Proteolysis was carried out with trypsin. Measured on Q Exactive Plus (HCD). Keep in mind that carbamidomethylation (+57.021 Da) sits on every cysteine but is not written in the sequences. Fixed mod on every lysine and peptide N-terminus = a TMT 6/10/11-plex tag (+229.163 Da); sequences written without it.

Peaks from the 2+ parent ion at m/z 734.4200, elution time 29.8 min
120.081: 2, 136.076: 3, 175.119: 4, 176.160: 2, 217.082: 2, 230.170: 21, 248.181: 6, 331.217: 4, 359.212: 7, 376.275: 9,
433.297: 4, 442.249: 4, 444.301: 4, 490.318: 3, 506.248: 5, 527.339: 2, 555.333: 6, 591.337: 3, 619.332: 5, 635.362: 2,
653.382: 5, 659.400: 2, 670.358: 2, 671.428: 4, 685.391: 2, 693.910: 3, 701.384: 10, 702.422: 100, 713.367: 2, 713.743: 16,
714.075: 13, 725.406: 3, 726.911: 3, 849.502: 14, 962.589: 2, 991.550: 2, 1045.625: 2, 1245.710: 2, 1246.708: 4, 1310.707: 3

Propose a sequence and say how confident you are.
EM[+15.9949]LPVYNK, 99%

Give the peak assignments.
imm(Y) at 136.076, cleaved tag at 230.170, a1 at 331.217, b1 at 359.212, y1 at 376.275, b2-CH4SO at 442.249, y2 at 490.318, b2 at 506.248, b3-CH4SO at 555.333, a3 at 591.337, b3 at 619.332, y3 at 653.382, parent-CH4SO^2+ at 702.422, parent-H2O^2+ at 725.406, y5 at 849.502, y6 at 962.589, y7-CH4SO at 1045.625

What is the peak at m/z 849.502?
The peak at m/z 849.502 is assigned to y5, which represents the last 5 residues (PVYNK), charge 1+.